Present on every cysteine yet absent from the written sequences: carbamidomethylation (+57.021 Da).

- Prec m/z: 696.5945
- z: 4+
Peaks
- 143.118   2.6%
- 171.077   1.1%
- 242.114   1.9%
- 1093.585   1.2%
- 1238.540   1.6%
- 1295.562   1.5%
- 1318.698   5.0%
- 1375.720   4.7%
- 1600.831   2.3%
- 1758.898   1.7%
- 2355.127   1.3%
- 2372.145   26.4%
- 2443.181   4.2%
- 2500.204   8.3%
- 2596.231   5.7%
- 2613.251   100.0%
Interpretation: GLP(ox)GAP(ox)GDRGDTGPQGPQGPQGPVGRP(ox)GR (unlikely, 35%)
Labelled peaks: 143.118 (a2), 171.077 (internal-P(ox)G), 242.114 (internal-P(ox)GA), 1093.585 (y11), 1318.698 (y13), 1375.720 (y14), 1600.831 (y16), 1758.898 (y18), 2355.127 (y24-NH3), 2372.145 (y24), 2443.181 (y25), 2500.204 (y26), 2596.231 (y27-NH3), 2613.251 (y27)

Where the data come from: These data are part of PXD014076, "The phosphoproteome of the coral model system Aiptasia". The sample was sourced from Exaiptasia diaphana. Experimental condition: material: whole anemones; extract: TiO2 phosphopeptide enrichment after high pH fractionation. Protein digestion was performed with trypsin. Fragments with a clear isotope pattern were recalculated as singly charged ions.